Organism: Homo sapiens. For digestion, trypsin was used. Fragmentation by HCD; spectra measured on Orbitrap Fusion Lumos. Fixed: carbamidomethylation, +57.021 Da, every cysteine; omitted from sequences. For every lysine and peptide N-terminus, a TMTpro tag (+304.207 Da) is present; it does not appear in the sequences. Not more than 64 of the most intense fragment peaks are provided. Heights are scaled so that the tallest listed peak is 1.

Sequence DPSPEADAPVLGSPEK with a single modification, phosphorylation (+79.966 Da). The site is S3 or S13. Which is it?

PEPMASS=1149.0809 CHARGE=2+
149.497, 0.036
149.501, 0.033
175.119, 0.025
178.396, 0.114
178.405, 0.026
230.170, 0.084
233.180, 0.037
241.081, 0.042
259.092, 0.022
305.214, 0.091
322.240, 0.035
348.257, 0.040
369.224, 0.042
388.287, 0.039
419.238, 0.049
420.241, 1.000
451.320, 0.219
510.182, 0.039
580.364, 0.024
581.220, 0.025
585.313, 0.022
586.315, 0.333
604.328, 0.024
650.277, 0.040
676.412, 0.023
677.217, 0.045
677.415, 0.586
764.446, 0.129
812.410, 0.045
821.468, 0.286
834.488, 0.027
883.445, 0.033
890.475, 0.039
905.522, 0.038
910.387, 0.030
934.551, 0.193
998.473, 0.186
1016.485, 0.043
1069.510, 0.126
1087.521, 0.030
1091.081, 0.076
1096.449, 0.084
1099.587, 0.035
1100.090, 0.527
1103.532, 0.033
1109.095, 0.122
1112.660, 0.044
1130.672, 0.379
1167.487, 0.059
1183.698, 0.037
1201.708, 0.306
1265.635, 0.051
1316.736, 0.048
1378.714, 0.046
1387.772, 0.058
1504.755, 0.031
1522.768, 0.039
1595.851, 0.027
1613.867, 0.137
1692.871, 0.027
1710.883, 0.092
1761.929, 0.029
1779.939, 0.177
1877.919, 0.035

DPS(ph)PEADAPVLGSPEK, modified at S3. y5 at 821.468, y8 at 1130.672 and y9 at 1201.708 will fit S3 but will not fit S13.

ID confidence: 99%
Peak identities: cleaved tag at 305.214; b1 at 420.241; y1 at 451.320; y2 at 580.364; b3-98 at 586.315; int PS(ph)PEAD at 677.217; y3 at 677.415; y4 at 764.446; b5-98 at 812.410; y5 at 821.468; b6-98 at 883.445; y15-98^2 at 890.475; b5 at 910.387; y6 at 934.551; b7-98 at 998.473; b8-98 at 1069.510; b7 at 1096.449; prec-98^2 at 1100.090; y8-18 at 1112.660; y8 at 1130.672; b8 at 1167.487; y9-18 at 1183.698; y9 at 1201.708; b10-98 at 1265.635; y10 at 1316.736; b11-98 at 1378.714; y11 at 1387.772; b13-98 at 1522.768; y13-18 at 1595.851; y13 at 1613.867; y15-98 at 1779.939; y15 at 1877.919